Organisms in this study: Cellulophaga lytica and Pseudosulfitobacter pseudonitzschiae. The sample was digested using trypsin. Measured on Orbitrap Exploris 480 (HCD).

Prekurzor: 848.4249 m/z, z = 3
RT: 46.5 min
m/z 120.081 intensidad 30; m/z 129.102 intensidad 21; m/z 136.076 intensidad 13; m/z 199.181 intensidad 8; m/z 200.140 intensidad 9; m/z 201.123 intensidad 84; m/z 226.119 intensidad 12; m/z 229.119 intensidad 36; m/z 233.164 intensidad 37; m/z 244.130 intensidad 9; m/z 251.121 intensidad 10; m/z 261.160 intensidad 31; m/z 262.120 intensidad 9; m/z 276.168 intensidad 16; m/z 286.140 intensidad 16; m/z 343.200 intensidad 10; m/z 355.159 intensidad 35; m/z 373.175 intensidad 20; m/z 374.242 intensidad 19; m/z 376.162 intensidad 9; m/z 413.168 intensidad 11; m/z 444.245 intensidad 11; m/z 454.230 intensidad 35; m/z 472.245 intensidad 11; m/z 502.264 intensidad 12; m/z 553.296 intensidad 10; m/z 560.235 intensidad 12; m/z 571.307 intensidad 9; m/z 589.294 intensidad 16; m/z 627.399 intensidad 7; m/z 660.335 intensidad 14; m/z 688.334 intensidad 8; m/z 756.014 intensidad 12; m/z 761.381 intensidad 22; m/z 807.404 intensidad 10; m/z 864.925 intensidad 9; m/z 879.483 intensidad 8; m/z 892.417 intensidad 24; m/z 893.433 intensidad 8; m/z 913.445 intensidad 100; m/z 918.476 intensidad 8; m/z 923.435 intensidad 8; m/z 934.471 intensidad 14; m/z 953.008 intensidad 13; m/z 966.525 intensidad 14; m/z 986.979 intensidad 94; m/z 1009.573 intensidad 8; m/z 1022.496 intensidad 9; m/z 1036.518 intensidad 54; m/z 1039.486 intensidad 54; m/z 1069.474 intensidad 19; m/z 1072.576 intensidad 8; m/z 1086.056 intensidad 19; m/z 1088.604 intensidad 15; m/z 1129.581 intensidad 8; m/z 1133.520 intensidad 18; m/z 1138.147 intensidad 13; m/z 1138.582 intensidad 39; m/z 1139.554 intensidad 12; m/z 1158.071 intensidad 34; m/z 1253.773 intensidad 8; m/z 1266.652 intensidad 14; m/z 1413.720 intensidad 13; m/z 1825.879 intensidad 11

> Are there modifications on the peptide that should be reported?
No modifications to list.

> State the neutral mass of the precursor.
2542.253 Da, from (m/z − 1.00728) × 3.

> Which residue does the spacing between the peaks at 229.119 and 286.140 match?
Subtraction gives 57.021, which matches the residue mass of glycine (G) (57.021).

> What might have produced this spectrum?
1) DIGSVVFPDAEFKVFMTASPETR | 99%

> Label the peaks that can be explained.
y2 (276.168); y4 (502.264); y5 (589.294); y6 (660.335); y7 (761.381); y8 (892.417); y9 (1039.486); y11 (1266.652); y12 (1413.720); y14^2+ (807.404); y15^2+ (864.925); y16 (1825.879); y16^2+ (913.445); y17^2+ (986.979); y18^2+ (1036.518); y19^2+ (1086.056); y20^2+ (1129.581); y21^2+ (1158.071); b2 (229.119); b3 (286.140); b4 (373.175); b5 (472.245); b6 (571.307); b4-18 (355.159); b5-18 (454.230); b6-18 (553.296); a2 (201.123); a5 (444.245); int. GSV-18 (226.119); int. GSV (244.130); int. GSVV (343.200); int. PDAE (413.168); int. PDAEF (560.235); int. PDAEFK (688.334); immonium F (120.081)

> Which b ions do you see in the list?
b2, b3, b4, b5 and b6.

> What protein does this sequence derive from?
Cytidylate kinase (cmk, F0RGJ0, Cellulophaga lytica), residues 135 to 157.

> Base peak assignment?
m/z 913.445 is labelled y16^2+, which refers to the last 16 residues (PDAEFKVFMTASPETR), charge 2+.